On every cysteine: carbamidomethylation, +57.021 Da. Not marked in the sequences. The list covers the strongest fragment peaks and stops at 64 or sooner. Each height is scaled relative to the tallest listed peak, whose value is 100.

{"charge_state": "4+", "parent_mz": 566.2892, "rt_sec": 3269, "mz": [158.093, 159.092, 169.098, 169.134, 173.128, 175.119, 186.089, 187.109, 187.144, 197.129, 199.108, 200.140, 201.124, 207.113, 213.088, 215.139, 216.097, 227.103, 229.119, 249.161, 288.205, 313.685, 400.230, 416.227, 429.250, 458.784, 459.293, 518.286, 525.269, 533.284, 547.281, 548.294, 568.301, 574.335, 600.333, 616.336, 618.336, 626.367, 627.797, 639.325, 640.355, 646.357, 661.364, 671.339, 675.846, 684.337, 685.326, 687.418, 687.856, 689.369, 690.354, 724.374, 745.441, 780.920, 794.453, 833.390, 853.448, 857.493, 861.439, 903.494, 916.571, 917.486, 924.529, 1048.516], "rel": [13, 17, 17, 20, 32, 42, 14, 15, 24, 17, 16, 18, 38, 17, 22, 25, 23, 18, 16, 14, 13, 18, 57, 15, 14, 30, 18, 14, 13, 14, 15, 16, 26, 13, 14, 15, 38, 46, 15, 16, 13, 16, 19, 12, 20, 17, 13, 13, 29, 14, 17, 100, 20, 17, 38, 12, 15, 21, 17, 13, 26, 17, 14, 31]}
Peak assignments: {"175.12": "y1 +R", "400.23": "y3 +PQ", "518.29": "y8^2+", "618.34": "y10^2+ +SL", "675.85": "y11^2+ +D", "724.37": "y12^2+ +P", "780.92": "y13^2+ +L", "917.49": "y15^2+ +LC", "186.09": "b2 +NA", "903.49": "y7-H2O", "525.27": "b6-NH3", "158.09": "a2", "216.10": "internal ASG"}
Best match: NASGVLCLPDSLNLHRDPQR 0.90
Mods: only the fixed ones | Calculated mass: 2261.1335 Da | Precursor error: -2.6 ppm | Backbone bonds with an ion: 9 of 19 | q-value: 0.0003 | Protein match: Ankyrin repeat- and BTB/POZ domain-containing protein 3 (ABTB3, A6QL63) | Protein positions: 376-395 | Species: Homo sapiens | Residues whose order the peaks leave open: N1-A2, S3-V5, L6-C7, S11-L12, N13-D17, P18-Q19

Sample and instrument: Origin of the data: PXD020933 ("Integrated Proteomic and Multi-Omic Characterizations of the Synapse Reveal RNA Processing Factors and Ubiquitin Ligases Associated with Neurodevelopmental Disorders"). Species listed for the study: Homo sapiens and Mus musculus. PSD fractionation (sucrose/Triton/deoxycholate) or antibody immunoprecipitation from cortex lysate; SDS-PAGE, gel slices trypsin-digested, peptides extracted, stage-tip desalting; nanoLC (EASY-nLC1200) on Q Exactive Plus Orbitrap. Sample details: strain: hiPSC-derived induced neurons; material: induced neurons; time: 3 weeks; extract: postsynaptic density fraction. Proteolytic enzyme: trypsin. The fragmentation method was HCD.